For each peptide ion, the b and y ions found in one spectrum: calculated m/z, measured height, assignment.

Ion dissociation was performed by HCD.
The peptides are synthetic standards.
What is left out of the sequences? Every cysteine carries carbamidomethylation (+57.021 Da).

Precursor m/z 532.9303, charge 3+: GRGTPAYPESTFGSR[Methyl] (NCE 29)
189.135	5	y(1)
235.130	2	b(5)(2+)
270.648	5	b(6)(2+)
333.188	14	y(3)
352.180	12	b(7)(2+)
400.706	6	b(8)(2+)
447.719	78	y(8)(2+)
480.257	20	y(4)
529.251	5	y(9)(2+)
540.289	68	b(6)
581.304	13	y(5)
668.336	56	y(6)
703.352	100	b(7)
797.379	34	y(7)
894.432	59	y(8)
929.448	6	b(9)

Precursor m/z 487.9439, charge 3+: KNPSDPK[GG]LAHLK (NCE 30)
147.113	12	y(1)
243.145	11	b(2)
260.197	12	y(2)
291.192	1	y(5)(2+)
340.198	4	b(3)
397.256	10	y(3)
427.230	1	b(4)
441.227	2	b(7)(2+)
460.787	100	y(7)(2+)
468.293	18	y(4)
518.301	4	y(8)(2+)
542.257	55	b(5)
561.817	2	y(9)(2+)
581.377	29	y(5)
601.817	4	b(10)(2+)
610.343	43	y(10)(2+)
639.310	4	b(6)
658.359	4	b(11)(2+)
667.365	8	y(11)(2+)
823.515	4	y(6)
881.448	1	b(7)
920.568	9	y(7)
1035.595	2	y(8)
1122.627	2	y(9)

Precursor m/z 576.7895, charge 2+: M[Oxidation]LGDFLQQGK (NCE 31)
147.113	9	y(1)
204.134	16	y(2)
261.127	30	b(2)
318.148	8	b(3)
332.193	24	y(3)
433.175	8	b(4)
460.251	18	y(4)
573.336	20	y(5)
580.244	3	b(5)
693.328	4	b(6)
720.404	21	y(6)
835.431	16	y(7)
892.452	100	y(8)
1005.536	14	y(9)

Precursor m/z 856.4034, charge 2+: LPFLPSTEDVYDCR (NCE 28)
211.144	16	b(2)
335.150	32	y(2)
358.213	84	b(3)
450.177	2	y(3)
471.297	33	b(4)
568.349	1	b(5)
613.240	4	y(4)
621.259	22	y(10)(2+)
677.801	9	y(11)(2+)
712.308	7	y(5)
799.861	15	y(13)(2+)
827.335	3	y(6)
956.378	3	y(7)
1000.499	1	b(9)
1057.426	3	y(8)
1144.458	6	y(9)
1241.510	100	y(10)
1354.594	7	y(11)
1377.657	3	b(12)
1501.663	7	y(12)